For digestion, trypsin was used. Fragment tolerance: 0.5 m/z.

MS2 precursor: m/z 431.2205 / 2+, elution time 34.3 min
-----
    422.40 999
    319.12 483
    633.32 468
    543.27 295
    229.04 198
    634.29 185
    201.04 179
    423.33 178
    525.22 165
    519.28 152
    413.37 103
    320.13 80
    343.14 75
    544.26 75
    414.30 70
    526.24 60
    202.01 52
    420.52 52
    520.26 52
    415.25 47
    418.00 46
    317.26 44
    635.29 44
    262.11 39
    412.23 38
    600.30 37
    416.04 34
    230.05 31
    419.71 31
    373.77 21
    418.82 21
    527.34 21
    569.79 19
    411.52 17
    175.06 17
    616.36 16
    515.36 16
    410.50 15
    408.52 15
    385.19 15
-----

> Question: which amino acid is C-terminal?
Arginine (R).

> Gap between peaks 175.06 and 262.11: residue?
The gap amounts to 87.05; the matching residue is serine (S) at residue mass 87.03.

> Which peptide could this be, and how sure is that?
  DLNSIGSR, good, 90%

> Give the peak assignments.
y1 175.06, a2 201.04, b2 229.04, y2 262.11, y6^2 317.26, y3 319.12, b3 343.14, y7^2 373.77, b4-H2O 412.23, p-H2O^2 422.40, y5 519.28, y5 isotope 520.26, b5-H2O 525.22, b5 543.27, b5 isotope 544.26, b6 600.30, y6 633.32, y6 isotope 634.29

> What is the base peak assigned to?
The annotation at m/z 422.40 is p-H2O^2, which stands for the whole peptide after loss of water.

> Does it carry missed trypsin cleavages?
Missed sites: 0.

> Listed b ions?
b2, b3, b5 and b6.